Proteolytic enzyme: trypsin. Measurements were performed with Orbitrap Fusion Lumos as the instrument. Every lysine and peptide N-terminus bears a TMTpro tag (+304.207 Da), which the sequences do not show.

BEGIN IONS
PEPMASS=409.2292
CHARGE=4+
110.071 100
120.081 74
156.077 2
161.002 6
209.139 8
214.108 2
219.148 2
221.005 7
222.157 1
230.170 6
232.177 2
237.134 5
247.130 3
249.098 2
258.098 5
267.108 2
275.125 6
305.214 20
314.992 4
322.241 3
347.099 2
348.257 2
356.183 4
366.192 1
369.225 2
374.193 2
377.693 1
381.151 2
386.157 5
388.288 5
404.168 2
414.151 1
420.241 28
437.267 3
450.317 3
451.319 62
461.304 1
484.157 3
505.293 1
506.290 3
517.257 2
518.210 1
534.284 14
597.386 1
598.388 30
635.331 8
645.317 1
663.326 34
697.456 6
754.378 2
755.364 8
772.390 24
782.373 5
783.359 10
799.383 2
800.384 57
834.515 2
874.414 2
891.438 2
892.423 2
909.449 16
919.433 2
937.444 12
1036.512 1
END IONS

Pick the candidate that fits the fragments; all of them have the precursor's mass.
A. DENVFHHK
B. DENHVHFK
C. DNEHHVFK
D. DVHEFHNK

Option C. b and y ions with a match: 4 for A, 7 for B, 10 for C and 2 for D.

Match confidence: very high
Peak annotations:
451.319,y1
598.388,y2
697.456,y3
834.515,y4
420.241,b1
534.284,b2
663.326,b3
800.384,b4
937.444,b5
1036.512,b6
517.257,b2-17
645.317,b3-18
782.373,b4-18
783.359,b4-17
919.433,b5-18
506.290,a2
635.331,a3
772.390,a4
909.449,a5
209.139,int HV-28
237.134,int HV
247.130,int HH-28
249.098,int EH-18
267.108,int EH
275.125,int HH
374.193,int HHV
381.151,int NEH
386.157,int EHH-18
404.168,int EHH
518.210,int NEHH
110.071,H immonium
120.081,F immonium
305.214,whole tag